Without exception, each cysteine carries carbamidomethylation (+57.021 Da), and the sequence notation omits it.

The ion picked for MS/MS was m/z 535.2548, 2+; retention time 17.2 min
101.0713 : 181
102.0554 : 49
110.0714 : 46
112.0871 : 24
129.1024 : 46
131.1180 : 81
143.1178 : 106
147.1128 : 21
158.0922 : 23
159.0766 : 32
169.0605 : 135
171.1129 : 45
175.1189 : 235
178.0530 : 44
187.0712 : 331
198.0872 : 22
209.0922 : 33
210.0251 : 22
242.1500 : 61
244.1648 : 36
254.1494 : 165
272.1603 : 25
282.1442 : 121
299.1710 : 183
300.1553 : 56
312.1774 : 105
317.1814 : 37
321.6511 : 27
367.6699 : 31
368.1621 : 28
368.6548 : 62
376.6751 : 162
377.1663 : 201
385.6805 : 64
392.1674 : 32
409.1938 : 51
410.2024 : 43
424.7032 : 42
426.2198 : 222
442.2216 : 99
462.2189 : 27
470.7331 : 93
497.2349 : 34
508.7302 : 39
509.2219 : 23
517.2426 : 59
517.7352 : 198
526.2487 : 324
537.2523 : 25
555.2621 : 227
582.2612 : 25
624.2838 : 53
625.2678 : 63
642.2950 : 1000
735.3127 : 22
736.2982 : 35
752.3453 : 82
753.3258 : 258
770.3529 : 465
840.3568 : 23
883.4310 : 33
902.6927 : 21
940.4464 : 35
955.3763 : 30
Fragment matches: 175.1189 y1 +R, 312.1774 y2 +H, 426.2198 y3 +N, 555.2621 y4 +E, 642.2950 y5 +S, 321.6511 y5++, 770.3529 y6 +Q, 385.6805 y6++, 883.4310 y7 +L, 442.2216 y7++, 470.7331 y8++ +G, 187.0712 b2 +EG, 300.1553 b3 +L, 158.0922 y1-NH3, 409.1938 y3-NH3, 537.2523 y4-H2O, 624.2838 y5-H2O, 625.2678 y5-NH3, 752.3453 y6-H2O, 753.3258 y6-NH3, 376.6751 y6-H2O++, 377.1663 y6-NH3++, 462.2189 y8-NH3++, 169.0605 b2-H2O, 282.1442 b3-H2O, 410.2024 b4-H2O, 497.2349 b5-H2O, 102.0554 a1, 159.0766 a2, 272.1603 a3, 526.2487 prec-H2O++, 143.1178 int GL-CO, 171.1129 int GL, 242.1500 int LQ, 299.1710 int GLQ, 101.0713 immonium Q, 110.0714 immonium H, 112.0871 immonium R-NH3
Top hit: EGLQSENHR
How sure: almost certain
Other contenders: -
Modified residues: none
Elemental formula: C42H68N16O17
Precursor error: +0.2 ppm
Explained intensity: 81%
Cleavages seen: 8 of 8
Observed mass: 1068.495 Da
Order taken from the database: none

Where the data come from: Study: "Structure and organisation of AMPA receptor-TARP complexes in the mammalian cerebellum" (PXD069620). Derived from Sus scrofa domesticus. Native AMPA receptor complexes were purified from pig cerebellar synaptosomes with a GluA4-selective nanobody and analysed by label-free semi-quantitative proteomics to define core subunit and auxiliary subunit (TARP) composition. Triplicate purifications compared digitonin solubilisation, solubilisation with LMNG, and digitonin solubilisation after immunodepletion of GluA2. The sample: material: cerebellar synaptosome AMPA receptor complexes; treatment: GluA4 nanobody (Nb74) pull-down. Proteins were cut into peptides with trypsin. The spectra come from Q Exactive Plus, and fragmentation was by HCD.